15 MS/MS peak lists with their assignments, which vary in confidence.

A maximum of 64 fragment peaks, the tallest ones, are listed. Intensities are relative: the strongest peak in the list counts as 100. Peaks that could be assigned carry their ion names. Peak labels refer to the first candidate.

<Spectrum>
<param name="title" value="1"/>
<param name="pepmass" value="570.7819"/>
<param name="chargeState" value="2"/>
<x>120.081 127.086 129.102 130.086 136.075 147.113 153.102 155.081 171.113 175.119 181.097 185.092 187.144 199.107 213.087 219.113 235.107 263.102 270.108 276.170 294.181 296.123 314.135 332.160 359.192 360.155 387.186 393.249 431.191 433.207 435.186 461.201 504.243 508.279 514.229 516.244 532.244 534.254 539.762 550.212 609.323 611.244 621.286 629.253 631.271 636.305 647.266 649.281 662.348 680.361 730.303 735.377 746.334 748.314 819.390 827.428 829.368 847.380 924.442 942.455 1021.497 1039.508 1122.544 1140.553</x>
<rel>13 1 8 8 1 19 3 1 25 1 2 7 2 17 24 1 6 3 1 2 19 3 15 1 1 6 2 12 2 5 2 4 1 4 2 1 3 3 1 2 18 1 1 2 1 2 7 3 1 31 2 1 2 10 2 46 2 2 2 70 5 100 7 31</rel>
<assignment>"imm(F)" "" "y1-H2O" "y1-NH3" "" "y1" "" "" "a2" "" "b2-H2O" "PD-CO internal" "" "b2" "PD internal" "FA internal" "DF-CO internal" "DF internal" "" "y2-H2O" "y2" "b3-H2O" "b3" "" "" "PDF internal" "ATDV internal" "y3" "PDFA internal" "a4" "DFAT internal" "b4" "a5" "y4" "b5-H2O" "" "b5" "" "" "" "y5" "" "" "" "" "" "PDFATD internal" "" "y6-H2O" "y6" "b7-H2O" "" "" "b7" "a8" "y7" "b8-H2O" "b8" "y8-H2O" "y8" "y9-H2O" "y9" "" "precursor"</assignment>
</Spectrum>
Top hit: TPDFATDVFK
Confidence: confident, 99%
Not ruled out: -
Mass error: -0.6 ppm; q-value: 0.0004; Order not fixed by the main ion series: none

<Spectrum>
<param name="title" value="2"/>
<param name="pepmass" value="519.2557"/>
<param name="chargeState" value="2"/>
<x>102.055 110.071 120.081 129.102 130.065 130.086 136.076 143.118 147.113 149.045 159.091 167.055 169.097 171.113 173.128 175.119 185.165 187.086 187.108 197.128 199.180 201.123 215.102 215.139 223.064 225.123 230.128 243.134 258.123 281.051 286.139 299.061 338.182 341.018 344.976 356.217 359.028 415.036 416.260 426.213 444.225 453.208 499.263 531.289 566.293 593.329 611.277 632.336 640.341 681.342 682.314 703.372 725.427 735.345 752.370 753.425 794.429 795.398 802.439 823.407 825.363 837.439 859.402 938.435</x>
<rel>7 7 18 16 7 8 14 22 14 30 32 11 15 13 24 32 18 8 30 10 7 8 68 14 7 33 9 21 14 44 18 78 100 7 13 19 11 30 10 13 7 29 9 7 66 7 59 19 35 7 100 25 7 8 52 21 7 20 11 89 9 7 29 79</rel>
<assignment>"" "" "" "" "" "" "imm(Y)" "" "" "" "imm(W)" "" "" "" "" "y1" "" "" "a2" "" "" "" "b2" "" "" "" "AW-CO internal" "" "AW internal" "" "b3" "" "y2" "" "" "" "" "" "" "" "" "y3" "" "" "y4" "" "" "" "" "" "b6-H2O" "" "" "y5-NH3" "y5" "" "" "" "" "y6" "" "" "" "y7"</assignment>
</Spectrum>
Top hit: VDAWIDYR
Confidence: confident, 99%
Not ruled out: -
Mass error: -0.9 ppm; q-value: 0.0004; Order not fixed by the main ion series: none

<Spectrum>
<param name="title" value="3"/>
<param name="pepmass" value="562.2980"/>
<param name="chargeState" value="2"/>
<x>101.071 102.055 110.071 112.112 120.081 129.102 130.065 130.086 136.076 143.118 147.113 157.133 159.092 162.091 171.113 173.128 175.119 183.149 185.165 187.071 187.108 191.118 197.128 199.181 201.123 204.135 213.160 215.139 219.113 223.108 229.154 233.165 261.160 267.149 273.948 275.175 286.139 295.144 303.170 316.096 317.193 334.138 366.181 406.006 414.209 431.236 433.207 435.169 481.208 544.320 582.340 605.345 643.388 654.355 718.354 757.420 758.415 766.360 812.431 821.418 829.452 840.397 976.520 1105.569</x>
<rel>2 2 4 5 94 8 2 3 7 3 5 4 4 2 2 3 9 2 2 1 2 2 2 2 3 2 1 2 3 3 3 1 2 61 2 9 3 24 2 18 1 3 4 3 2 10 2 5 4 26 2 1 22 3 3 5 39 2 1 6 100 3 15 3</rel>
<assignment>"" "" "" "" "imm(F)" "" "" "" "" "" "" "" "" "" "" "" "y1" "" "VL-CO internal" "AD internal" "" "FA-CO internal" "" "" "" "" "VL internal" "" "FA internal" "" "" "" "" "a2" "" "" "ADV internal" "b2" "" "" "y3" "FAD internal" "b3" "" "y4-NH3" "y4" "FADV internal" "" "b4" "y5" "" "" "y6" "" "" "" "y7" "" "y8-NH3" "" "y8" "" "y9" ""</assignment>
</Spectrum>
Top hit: FFADVLNAAR
Confidence: confident, 99%
Not ruled out: -
Mass error: -0.7 ppm; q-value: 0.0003; Order not fixed by the main ion series: none

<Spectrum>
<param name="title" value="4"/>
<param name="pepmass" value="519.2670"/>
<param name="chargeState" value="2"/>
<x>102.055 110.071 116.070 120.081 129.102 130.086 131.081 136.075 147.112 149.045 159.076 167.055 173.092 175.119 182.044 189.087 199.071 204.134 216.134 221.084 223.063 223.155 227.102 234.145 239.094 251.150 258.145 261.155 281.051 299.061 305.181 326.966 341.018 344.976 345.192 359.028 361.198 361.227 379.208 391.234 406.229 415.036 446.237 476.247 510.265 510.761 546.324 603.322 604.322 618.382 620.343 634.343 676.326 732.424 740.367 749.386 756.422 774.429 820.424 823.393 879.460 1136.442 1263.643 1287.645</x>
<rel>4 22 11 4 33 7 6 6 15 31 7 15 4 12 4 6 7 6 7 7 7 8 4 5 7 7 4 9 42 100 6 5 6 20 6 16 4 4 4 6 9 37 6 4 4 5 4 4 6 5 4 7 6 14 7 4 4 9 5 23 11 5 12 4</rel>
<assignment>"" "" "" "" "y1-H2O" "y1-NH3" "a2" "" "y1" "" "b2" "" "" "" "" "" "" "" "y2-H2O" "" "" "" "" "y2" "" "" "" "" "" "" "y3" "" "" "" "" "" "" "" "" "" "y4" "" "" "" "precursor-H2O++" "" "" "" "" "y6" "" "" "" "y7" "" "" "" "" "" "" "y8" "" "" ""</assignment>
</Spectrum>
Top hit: GTM[+15.9949]NVLTASK
Confidence: fairly confident, 90%
Not ruled out: -
Mass error: -2.7 ppm; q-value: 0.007; Order not fixed by the main ion series: G1-T2, V5-L6

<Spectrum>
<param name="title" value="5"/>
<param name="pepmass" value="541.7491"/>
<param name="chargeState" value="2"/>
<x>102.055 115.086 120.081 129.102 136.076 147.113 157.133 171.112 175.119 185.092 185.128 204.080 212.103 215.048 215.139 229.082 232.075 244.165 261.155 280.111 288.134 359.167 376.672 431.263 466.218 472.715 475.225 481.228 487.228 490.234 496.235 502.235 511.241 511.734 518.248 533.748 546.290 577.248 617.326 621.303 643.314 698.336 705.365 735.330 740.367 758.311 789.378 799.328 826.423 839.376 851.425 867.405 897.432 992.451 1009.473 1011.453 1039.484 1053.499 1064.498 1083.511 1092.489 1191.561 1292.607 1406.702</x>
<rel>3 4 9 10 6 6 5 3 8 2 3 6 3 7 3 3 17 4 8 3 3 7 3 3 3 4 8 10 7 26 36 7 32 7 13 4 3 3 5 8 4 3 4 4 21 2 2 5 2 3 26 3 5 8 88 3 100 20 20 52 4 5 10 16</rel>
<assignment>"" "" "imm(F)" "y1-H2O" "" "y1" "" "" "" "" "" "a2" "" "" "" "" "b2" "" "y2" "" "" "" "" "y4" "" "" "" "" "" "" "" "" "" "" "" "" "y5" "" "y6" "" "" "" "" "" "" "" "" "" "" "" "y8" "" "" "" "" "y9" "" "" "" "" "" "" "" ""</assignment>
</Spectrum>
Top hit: AC[+57.0215]FSADAVNK
Confidence: fairly confident, 90%
Not ruled out: -
Mass error: -2.4 ppm; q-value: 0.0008; Order not fixed by the main ion series: F3-S4, A7-V8

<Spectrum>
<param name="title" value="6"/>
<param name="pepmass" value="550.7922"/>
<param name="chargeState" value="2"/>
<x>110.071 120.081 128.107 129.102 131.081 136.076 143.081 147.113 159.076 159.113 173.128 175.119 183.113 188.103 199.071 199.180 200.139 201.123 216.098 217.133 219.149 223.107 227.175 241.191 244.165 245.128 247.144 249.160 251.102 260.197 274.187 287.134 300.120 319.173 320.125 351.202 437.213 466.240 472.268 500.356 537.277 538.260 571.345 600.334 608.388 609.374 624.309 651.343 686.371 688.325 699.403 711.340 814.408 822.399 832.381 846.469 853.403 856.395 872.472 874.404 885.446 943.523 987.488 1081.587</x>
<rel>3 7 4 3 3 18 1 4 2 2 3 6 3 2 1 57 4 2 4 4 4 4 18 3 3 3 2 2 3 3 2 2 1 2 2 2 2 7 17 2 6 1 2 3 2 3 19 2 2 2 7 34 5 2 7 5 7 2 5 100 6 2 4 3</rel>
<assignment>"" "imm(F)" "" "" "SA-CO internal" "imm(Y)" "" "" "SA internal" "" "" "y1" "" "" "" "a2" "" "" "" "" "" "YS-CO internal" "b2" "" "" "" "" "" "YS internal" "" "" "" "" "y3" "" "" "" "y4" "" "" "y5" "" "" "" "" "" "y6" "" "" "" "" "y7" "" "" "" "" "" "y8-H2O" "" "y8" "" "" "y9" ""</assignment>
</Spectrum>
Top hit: LIYSSAFSGR
Confidence: confident, 99%
Not ruled out: -
Mass error: +3.3 ppm; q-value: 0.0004; Order not fixed by the main ion series: S8-G9

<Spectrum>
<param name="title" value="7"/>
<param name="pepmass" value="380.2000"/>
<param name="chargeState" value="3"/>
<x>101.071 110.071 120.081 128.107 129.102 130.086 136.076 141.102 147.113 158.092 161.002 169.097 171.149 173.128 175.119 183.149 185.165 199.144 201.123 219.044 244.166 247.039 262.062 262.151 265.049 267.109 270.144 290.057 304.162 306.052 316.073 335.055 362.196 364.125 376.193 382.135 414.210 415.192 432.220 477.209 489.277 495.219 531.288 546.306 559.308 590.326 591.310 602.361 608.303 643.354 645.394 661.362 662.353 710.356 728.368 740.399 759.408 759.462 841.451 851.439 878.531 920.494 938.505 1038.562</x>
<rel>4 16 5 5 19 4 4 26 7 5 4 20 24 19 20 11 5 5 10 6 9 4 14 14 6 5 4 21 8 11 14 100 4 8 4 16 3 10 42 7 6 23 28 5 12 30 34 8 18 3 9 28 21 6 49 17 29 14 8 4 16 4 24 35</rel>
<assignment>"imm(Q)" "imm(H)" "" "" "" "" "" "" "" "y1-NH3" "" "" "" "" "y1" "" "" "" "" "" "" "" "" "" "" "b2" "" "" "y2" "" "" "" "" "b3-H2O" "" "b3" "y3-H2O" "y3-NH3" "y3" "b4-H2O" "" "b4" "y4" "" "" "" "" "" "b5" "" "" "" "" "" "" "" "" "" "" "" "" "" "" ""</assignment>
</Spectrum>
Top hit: EHDLLVQER
Confidence: confident, 99%
Not ruled out: -
Mass error: +0.3 ppm; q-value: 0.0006; Order not fixed by the main ion series: E1-H2

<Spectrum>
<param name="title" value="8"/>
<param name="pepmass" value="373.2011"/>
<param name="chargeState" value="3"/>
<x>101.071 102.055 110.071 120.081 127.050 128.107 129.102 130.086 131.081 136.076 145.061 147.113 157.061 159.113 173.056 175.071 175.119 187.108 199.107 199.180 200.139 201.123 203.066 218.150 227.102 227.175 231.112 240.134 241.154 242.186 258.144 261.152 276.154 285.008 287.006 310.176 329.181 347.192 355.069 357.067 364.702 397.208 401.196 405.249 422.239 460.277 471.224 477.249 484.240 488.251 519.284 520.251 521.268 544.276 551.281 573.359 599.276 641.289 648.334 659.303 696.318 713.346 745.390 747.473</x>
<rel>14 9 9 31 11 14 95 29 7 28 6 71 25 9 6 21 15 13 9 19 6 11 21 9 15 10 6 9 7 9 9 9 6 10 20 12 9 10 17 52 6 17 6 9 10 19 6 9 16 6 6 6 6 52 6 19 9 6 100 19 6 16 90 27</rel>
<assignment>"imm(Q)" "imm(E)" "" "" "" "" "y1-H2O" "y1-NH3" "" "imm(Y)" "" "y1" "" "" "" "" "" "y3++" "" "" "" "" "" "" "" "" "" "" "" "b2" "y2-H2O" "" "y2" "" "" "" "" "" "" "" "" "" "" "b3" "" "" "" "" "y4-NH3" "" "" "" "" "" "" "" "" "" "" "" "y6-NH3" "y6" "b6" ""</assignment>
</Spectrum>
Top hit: LKYPDQPEK
Confidence: confident, 99%
Not ruled out: -
Mass error: -0.0 ppm; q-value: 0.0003; Order not fixed by the main ion series: L1-K2, P4-Q6

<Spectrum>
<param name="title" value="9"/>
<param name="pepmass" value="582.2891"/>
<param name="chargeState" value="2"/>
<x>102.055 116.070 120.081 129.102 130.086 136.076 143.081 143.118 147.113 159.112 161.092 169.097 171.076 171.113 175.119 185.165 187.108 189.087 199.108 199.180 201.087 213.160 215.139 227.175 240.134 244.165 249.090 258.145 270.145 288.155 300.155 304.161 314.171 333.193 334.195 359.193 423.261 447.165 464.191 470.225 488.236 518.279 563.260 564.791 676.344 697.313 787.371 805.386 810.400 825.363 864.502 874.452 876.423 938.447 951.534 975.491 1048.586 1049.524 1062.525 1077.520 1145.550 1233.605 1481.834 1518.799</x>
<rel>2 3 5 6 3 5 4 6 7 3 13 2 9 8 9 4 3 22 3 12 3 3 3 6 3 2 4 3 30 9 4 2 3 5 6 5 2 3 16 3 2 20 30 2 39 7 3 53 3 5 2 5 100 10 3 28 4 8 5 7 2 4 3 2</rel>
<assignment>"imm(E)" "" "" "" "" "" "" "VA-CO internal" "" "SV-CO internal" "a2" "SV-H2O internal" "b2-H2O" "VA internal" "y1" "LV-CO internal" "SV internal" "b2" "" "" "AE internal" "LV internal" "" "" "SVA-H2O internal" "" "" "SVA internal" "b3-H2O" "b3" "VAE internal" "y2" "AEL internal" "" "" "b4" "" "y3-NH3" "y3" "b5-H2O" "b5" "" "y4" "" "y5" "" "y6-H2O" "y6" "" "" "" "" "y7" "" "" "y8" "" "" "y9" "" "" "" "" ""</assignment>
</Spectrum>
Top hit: TSVAELVC[+57.0215]ER
Confidence: confident, 99%
Not ruled out: -
Mass error: -1.4 ppm; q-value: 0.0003; Order not fixed by the main ion series: none

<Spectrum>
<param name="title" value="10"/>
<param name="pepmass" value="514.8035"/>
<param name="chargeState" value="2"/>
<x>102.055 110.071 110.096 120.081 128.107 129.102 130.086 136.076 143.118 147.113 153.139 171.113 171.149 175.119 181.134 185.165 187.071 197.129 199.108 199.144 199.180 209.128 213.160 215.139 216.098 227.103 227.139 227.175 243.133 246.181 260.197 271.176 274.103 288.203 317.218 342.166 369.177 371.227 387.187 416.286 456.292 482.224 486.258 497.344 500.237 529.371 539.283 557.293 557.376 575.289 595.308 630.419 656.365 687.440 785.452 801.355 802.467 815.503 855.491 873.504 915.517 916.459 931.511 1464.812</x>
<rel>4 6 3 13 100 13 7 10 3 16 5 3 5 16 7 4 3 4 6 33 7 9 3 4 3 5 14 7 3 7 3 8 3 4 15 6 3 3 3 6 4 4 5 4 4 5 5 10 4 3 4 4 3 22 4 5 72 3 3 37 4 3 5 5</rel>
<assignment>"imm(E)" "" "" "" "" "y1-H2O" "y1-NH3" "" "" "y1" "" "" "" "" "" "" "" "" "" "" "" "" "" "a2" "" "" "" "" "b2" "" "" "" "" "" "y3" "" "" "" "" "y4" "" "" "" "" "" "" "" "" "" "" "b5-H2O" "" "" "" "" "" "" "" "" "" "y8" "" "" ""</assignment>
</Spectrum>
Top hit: LEELQVLGK
Confidence: leaning, 70%
Not ruled out: LEEQLVLGK [doubtful, 20%]

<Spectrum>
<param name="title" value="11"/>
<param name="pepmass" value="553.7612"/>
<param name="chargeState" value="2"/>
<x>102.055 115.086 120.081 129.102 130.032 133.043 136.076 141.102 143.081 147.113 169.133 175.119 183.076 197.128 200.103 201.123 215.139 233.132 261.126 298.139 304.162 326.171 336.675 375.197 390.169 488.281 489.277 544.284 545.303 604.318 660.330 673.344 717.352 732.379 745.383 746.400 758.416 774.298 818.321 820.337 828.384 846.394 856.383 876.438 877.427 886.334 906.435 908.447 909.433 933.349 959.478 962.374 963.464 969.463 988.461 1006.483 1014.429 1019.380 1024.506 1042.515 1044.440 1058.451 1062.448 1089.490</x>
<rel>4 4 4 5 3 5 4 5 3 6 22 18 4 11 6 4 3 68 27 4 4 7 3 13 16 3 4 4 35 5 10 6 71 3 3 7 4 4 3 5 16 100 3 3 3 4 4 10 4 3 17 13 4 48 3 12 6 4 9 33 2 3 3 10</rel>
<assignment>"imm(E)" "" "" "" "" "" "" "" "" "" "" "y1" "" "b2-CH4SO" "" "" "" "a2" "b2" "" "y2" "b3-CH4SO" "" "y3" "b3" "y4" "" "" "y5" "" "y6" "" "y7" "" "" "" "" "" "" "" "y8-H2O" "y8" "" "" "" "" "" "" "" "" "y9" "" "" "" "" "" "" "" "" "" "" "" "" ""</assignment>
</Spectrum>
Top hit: M[+15.9949]LEGDGLAER
Confidence: confident, 99%
Not ruled out: -
Mass error: +0.4 ppm; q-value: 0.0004; Order not fixed by the main ion series: none

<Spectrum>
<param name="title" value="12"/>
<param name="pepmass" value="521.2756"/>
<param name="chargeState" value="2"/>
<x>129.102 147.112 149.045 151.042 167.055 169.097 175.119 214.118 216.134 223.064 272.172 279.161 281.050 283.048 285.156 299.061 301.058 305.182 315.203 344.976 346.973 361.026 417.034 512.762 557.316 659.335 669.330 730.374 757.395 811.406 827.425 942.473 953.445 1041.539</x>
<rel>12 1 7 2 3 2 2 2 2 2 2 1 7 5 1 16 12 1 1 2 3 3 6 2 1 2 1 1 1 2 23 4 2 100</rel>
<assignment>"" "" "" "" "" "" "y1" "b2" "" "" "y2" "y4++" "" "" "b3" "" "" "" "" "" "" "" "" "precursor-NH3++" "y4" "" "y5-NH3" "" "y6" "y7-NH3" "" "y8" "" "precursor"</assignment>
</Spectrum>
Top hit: VNAAEERPR
Confidence: fairly confident, 90%
Not ruled out: -
Mass error: +0.3 ppm; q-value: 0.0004; Order not fixed by the main ion series: A4-E5, E6-R7

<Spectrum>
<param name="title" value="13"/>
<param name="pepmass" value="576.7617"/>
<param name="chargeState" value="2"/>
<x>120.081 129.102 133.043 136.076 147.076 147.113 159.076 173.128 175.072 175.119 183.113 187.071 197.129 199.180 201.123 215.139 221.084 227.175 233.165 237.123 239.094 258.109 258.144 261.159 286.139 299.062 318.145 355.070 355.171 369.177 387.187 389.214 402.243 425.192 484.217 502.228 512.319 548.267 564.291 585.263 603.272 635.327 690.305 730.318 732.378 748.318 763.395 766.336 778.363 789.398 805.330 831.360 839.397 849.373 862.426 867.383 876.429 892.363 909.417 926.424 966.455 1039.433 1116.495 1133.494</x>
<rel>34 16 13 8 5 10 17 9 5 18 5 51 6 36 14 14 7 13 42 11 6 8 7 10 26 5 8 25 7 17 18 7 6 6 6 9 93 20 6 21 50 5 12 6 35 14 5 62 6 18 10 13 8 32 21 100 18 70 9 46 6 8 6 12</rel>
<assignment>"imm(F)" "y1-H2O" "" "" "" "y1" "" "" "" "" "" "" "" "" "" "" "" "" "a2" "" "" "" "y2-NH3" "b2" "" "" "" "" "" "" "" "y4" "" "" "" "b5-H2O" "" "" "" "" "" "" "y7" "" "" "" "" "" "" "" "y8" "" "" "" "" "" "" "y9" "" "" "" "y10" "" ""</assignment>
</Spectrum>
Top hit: LFSDGEDGGQK
Confidence: confident, 99%
Not ruled out: -
Mass error: -0.6 ppm; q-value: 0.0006; Order not fixed by the main ion series: G5-D7, G8-Q10

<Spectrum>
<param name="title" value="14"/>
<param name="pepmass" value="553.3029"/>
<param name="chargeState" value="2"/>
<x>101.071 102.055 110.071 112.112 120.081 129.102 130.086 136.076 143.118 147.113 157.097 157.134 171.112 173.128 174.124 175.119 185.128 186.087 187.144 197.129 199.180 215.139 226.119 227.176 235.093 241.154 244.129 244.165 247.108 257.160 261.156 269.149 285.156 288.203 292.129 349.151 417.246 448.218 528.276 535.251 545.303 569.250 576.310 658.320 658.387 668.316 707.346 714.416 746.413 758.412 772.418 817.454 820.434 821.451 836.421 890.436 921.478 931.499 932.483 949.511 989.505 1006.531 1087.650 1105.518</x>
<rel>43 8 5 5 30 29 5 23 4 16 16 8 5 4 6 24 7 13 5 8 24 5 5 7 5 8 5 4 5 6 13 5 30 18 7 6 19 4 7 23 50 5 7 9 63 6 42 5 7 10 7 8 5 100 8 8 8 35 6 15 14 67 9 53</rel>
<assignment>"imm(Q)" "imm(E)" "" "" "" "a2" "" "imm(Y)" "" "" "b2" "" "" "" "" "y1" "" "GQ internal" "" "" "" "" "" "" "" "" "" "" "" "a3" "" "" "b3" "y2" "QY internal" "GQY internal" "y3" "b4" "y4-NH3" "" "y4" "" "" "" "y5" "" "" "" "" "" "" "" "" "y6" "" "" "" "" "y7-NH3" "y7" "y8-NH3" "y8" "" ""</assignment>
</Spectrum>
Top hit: VGQYIQELR
Confidence: tentative, 50%
Not ruled out: VGQYLQELR [tentative, 50%]

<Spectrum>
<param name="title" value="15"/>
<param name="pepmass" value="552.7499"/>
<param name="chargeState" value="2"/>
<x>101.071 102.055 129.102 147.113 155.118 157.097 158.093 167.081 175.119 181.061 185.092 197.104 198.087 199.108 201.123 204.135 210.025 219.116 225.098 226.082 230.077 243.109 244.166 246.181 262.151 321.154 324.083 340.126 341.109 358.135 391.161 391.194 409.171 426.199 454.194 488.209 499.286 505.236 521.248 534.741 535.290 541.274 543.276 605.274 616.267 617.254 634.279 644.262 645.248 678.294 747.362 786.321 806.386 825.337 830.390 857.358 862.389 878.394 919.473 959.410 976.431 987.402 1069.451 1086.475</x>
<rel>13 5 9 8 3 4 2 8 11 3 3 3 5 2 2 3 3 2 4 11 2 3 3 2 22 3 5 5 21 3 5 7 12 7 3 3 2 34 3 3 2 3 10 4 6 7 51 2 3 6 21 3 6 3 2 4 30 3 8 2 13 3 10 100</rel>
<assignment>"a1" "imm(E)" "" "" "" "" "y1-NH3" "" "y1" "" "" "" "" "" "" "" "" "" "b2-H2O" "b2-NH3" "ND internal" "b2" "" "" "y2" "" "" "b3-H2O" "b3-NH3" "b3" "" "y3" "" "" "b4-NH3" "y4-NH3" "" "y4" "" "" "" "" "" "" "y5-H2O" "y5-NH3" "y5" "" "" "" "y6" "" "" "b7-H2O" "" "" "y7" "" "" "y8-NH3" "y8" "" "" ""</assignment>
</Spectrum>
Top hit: QNDLENESR
Confidence: confident, 99%
Not ruled out: -
Mass error: +0.8 ppm; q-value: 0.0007; Order not fixed by the main ion series: none

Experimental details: Sample source (organism): Nicotiana benthamiana. The enzyme used for digestion was trypsin. Processing: isotope clusters collapsed and converted to charge 1; other peaks left as measured.